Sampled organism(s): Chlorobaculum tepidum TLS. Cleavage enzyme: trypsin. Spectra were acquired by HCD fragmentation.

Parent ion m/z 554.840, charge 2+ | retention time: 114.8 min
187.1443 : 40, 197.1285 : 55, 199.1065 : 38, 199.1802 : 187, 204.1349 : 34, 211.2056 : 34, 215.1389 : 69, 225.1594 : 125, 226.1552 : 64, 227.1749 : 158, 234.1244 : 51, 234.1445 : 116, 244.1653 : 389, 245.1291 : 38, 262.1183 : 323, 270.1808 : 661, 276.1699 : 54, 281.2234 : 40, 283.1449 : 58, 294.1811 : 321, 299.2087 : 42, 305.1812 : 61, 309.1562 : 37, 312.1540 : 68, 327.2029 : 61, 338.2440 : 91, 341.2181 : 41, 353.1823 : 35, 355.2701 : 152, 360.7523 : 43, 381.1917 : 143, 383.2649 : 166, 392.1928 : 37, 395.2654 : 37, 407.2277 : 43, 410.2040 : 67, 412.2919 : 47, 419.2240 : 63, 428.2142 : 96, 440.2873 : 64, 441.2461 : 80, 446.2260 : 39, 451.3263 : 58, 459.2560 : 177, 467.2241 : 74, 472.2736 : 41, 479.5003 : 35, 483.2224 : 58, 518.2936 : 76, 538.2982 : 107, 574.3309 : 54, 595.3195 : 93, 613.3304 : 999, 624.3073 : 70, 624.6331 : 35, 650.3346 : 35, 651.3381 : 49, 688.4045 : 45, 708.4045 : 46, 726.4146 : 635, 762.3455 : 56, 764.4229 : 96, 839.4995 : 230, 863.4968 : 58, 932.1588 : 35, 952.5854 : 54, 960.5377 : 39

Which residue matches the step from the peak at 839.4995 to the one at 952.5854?
With a residue mass of 113.0841, leucine or isoleucine (L/I) matches the gap of 113.0859.

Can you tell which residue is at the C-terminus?
Lysine (K).

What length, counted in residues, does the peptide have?
Residues: 12.

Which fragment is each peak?
199.18 int(LL-CO)
204.13 y(2)+
227.17 int(LL)
270.18 b(3)+
305.18 y(3)+
309.16 int(GPPG)
353.18 int(PPGT)
355.27 a(4)+
383.26 b(4)+
410.20 int(PPGTG)
441.25 y(5)-H2O+
459.26 y(5)+
538.30 y(6)-H2O+
595.32 y(7)-H2O+
613.33 y(7)+
708.40 y(8)-H2O+
726.41 y(8)+
839.50 y(9)+
952.59 y(10)+

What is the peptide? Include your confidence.
  GVLLLGPPGTGK: 0.99

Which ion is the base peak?
The signal at m/z 613.3304 corresponds to y(7)+, namely the last 7 residues (GPPGTGK), charge 1+.

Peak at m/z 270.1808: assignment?
Peak at m/z 270.1808, assigned b(3)+: the first 3 residues (GVL), charge 1+.

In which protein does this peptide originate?
ATP-dependent zinc metalloprotease FtsH (ftsH-2, Q8KFM5), residues 244 to 255.